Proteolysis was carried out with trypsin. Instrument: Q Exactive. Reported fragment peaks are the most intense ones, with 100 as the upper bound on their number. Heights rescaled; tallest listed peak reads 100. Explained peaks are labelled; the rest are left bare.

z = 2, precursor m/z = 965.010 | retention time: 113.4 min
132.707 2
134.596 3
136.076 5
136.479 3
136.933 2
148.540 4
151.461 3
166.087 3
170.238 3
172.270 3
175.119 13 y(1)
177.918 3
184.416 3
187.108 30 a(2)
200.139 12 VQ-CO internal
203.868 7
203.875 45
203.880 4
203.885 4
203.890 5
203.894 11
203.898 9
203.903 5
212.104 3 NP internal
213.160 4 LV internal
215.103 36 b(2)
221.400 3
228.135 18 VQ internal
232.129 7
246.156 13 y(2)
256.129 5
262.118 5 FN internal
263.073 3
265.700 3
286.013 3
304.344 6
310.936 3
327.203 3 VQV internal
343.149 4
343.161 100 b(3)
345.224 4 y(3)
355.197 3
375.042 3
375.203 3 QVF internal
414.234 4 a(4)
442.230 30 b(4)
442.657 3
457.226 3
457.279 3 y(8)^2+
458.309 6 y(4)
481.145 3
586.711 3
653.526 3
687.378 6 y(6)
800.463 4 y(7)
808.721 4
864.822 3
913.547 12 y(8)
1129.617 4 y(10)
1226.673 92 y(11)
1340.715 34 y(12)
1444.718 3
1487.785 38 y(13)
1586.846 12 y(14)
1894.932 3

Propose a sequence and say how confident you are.
DVQVFNPSEILNDLVAR
Confidence in the match: 99%

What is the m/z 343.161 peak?
The peak at m/z 343.161 belongs to b(3), i.e. the first 3 residues (DVQ), charge 1+.

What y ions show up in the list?
y1, y2, y3, y4, y6, y7, y8, y10, y11, y12, y13 and y14.